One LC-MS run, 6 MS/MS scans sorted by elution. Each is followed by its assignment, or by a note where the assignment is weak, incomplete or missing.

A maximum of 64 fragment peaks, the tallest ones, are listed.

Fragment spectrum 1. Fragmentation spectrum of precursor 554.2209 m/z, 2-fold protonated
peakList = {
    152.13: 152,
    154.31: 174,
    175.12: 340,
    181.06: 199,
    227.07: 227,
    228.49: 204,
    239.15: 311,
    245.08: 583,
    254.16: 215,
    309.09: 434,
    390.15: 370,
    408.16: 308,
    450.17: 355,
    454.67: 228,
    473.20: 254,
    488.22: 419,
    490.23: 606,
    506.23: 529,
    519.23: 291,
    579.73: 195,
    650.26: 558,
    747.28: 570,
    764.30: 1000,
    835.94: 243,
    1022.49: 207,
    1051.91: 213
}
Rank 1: EDVNC(cam)GEER - good, 95%
Elemental formula: C41H66N14O20S
Theoretical neutral mass: 1106.4299 Da
Organism: Aquifex aeolicus
Order taken from the database: E1-D2, G6-E8
Identified fragments:
m/z 175.12: y1
m/z 227.07: b2-H2O
m/z 245.08: b2
m/z 473.20: y4-NH3
m/z 490.23: y4
m/z 650.26: y5
m/z 747.28: y6-NH3
m/z 764.30: y6

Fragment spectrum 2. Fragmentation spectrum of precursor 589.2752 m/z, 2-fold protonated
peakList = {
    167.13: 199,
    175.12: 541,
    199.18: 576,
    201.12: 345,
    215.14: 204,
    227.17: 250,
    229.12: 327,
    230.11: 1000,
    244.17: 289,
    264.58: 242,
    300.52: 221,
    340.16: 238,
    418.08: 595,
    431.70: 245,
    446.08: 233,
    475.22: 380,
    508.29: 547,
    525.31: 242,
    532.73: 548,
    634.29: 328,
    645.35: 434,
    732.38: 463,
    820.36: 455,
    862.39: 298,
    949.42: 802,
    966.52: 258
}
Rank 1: unknown

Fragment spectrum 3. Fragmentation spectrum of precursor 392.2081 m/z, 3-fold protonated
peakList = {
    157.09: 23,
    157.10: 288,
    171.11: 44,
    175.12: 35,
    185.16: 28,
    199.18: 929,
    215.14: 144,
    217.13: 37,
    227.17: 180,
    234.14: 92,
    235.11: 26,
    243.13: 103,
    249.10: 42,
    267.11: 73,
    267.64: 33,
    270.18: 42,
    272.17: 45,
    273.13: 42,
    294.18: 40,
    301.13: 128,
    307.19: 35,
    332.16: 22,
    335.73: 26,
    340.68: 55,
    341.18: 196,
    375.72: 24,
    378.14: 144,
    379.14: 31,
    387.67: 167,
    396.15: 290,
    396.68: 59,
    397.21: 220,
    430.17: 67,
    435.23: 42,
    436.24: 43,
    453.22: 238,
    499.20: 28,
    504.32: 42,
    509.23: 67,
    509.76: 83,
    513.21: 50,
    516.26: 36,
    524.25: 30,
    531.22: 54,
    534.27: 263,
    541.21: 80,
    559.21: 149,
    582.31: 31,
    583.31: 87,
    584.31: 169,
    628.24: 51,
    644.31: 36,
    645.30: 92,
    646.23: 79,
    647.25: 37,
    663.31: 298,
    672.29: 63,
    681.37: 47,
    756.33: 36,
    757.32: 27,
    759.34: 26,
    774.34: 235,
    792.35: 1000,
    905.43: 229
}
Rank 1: not identified

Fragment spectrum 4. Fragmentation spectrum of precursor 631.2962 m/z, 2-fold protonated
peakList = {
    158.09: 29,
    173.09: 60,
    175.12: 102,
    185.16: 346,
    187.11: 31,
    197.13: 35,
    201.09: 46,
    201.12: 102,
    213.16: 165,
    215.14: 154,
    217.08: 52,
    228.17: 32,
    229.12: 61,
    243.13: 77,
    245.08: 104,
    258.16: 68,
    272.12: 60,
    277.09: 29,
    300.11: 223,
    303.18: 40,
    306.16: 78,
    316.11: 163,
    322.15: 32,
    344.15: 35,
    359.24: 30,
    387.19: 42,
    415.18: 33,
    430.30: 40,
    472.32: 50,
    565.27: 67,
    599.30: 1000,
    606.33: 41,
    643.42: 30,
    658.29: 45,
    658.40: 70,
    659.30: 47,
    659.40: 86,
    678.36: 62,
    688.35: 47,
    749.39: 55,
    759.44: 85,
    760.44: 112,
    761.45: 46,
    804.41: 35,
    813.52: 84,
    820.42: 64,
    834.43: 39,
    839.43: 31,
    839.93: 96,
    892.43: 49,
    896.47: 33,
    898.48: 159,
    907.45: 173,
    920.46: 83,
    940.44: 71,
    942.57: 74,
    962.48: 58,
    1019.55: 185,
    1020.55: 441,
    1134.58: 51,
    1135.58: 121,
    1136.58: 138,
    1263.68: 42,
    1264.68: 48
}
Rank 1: unassigned
Several fragments fit a peptide of similar m/z: VLAEDVKDPYTGEIIAR (3+), giving y1 175.12, b2 213.16, y3 359.24, y4 472.32, y7 759.44, y9 1019.55, y10 1134.58

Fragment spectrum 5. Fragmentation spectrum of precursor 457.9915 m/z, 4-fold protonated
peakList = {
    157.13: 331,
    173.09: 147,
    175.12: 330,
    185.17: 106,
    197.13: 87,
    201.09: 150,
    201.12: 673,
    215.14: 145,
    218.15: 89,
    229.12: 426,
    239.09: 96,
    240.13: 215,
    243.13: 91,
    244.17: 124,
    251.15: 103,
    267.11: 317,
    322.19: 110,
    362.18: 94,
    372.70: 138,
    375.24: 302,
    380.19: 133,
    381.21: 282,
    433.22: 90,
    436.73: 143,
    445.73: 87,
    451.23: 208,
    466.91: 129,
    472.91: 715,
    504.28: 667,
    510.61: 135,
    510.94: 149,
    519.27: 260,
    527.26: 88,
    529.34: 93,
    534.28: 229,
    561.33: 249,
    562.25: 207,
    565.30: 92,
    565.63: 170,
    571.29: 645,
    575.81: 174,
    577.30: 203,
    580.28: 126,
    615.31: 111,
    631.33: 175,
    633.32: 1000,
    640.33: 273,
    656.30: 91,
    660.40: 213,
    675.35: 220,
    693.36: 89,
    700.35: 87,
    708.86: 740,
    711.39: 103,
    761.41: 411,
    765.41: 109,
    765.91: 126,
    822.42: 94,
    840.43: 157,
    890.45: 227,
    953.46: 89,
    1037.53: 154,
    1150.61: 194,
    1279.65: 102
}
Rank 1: unknown

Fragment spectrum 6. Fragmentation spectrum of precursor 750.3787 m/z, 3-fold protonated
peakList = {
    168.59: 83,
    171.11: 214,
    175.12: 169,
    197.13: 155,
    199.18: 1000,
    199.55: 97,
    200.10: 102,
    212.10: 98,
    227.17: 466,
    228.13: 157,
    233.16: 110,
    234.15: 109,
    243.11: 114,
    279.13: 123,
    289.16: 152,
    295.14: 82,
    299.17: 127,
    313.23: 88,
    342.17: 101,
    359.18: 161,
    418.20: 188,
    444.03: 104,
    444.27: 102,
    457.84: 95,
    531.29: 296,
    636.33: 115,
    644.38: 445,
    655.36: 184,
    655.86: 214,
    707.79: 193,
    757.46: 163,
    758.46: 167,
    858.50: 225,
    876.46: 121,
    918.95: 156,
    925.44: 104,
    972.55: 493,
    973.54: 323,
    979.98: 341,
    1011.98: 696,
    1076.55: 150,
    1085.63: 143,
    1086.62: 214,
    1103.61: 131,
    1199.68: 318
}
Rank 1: none found
Several fragments fit a peptide of similar m/z: VAQNLNTILLENR (2+), giving b2 171.11, y1 175.12, y2 289.16, b3 299.17, y3 418.20, y4 531.29, y5 644.38, y6 757.46, y7 858.50, y8 972.55, y9 1085.63, y10 1199.68

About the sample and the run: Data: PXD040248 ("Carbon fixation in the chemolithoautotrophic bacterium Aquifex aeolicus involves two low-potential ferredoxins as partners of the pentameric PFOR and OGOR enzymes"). Sample organism: Aquifex aeolicus. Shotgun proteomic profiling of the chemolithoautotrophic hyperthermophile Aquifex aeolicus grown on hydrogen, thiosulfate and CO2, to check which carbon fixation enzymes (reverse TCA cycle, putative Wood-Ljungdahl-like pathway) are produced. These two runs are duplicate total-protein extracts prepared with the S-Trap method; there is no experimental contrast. Conditions of this sample: strain: VF5; material: cells; medium: SME mineral medium with thiosulfate under H2/CO2; time: late exponential phase; extract: total protein extract (5% SDS), S-Trap digestion. The digestion used trypsin. Peptides were fragmented with HCD and the spectra were recorded on Q Exactive.